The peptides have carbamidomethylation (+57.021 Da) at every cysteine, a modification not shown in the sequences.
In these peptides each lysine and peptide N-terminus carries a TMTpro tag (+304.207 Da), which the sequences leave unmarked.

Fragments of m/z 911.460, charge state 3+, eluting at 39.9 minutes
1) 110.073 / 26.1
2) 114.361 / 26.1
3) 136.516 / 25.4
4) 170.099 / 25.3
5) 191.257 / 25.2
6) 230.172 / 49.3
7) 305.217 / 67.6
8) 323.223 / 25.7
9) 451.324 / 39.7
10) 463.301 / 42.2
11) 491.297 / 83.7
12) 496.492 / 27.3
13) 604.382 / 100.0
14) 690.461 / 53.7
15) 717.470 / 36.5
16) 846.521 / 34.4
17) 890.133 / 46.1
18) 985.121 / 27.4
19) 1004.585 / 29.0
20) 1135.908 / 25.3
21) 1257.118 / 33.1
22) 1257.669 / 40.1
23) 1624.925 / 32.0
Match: WLLEGTPSSASEGDEDM(ox)RK
Confidence: high
Bonds covered: 6 of 18
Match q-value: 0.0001
Source protein: Paralemmin-1 (Palm, Q9Z0P4)
Organism: Mus musculus
Measured neutral mass: 2731.358 Da
Ions assigned:
| m/z | ion |
|---|---|
| 604.382 | b2 |
| 491.297 | b1 |
| 305.217 | cleaved tag |
| 690.461 | y3-CH4SO |
| 890.133 | precursor-CH4SO^3+ |
| 463.301 | a1 |
| 451.324 | y1 |
| 717.470 | b3 |
| 846.521 | b4 |
| 1004.585 | b6 |

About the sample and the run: The sample material stems from Mus musculus. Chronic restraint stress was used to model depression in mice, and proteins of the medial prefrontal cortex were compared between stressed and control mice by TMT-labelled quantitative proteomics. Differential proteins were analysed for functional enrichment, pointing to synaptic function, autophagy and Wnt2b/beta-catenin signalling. Protein digestion was performed with trypsin. Acquisition instrument: Orbitrap Fusion Lumos.